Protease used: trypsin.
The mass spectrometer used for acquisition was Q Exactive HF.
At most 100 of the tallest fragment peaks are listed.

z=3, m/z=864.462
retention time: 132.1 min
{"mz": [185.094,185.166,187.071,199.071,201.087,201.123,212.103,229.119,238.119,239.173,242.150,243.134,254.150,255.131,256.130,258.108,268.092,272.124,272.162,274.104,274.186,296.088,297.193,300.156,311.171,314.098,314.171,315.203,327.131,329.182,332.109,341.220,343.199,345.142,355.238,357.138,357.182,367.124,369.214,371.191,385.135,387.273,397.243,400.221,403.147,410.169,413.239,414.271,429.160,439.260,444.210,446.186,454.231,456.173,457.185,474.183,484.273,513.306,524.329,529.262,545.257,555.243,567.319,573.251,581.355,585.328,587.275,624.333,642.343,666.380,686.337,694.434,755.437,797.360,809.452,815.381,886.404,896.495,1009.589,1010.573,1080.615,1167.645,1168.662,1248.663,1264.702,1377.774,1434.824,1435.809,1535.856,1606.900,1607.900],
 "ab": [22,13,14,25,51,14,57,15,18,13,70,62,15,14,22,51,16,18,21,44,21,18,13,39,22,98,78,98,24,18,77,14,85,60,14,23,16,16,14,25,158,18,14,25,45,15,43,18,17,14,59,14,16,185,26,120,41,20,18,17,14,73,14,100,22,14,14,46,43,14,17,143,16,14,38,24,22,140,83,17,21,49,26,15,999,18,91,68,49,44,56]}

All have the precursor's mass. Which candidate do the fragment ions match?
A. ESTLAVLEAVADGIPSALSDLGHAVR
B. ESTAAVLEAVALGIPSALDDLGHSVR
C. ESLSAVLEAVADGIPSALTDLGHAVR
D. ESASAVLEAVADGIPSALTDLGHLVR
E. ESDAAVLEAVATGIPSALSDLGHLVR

Answer: E, ESDAAVLEAVATGIPSALSDLGHLVR.

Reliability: 99%
Fragment matches:
185.094 internal PS
187.071 internal DA
199.071 b2-H2O
201.087 internal EA
201.123 internal LS
229.119 internal DL
238.119 internal PSA-H2O
242.150 internal AAV
243.134 internal LE
254.150 internal VAT-H2O
256.130 internal PSA
258.108 internal DAA
272.162 internal VAT
274.104 internal SDA
274.186 y2
300.156 internal EAV
314.098 b3-H2O
314.171 internal LEA
329.182 internal VATG
332.109 b3
343.199 internal AVAT
345.142 internal SDAA
369.214 internal TGIP
371.191 internal EAVA
385.135 b4-H2O
387.273 y3
403.147 b4
413.239 internal AVLE
446.186 a5
456.173 b5-H2O
474.183 b5
524.329 y4
545.257 a6
555.243 b6-H2O
573.251 b6
581.355 y5
624.333 y12-NH3^2+
686.337 b7
694.434 y6
797.360 b8-H2O
809.452 y7
815.381 b8
886.404 b9
896.495 y8
1009.589 y9
1080.615 y10
1167.645 y11
1264.702 y12
1377.774 y13
1434.824 y14
1535.856 y15
1606.900 y16
1607.900 y16 isotope